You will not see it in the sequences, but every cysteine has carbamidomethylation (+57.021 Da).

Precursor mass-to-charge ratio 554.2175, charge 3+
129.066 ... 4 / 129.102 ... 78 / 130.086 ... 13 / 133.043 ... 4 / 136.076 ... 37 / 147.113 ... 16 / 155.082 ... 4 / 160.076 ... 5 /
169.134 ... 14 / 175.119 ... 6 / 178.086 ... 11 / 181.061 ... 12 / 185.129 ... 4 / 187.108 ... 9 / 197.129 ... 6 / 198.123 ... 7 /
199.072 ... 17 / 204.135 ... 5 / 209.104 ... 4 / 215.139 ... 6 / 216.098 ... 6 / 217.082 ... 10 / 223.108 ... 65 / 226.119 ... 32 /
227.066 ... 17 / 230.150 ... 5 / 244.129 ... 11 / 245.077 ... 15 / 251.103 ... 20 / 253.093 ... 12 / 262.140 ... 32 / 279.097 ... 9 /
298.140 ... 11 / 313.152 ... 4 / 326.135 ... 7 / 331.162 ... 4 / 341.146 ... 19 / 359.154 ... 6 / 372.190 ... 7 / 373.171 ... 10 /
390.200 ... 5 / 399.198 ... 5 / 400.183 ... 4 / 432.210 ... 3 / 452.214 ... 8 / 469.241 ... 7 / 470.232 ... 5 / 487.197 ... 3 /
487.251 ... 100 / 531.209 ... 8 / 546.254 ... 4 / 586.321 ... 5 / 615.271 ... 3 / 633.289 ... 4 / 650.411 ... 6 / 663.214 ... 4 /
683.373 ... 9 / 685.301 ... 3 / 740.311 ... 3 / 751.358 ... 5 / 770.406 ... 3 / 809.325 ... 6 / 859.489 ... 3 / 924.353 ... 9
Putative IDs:
  SYDYAHDSYCHDK, 99%
Calculated mass: 1659.6260 Da; Bond coverage: 7 of 12; From protein: DUF4954 domain-containing protein (TDE_0846, Q73PF3); Protein's organism: Treponema denticola; Neutral mass: 1659.631 Da
Peak annotations: y1-H2O 129.102, y1-NH3 130.086, imm. C(cam) 133.043, imm. Y 136.076, y1 147.113, a2 223.108, y2-H2O 244.129, b2 251.103, y2 262.140, y3 399.198, internal DYAH 487.197, y8(2+) 531.209, y6 809.325, y7 924.353

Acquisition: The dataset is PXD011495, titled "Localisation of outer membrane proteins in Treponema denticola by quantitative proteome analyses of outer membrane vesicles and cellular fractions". Species: Treponema denticola ATCC 35405. Sample details: strain: ATCC 35405. Proteolytic enzyme: trypsin. Instrument: Q Exactive (fragmentation by HCD).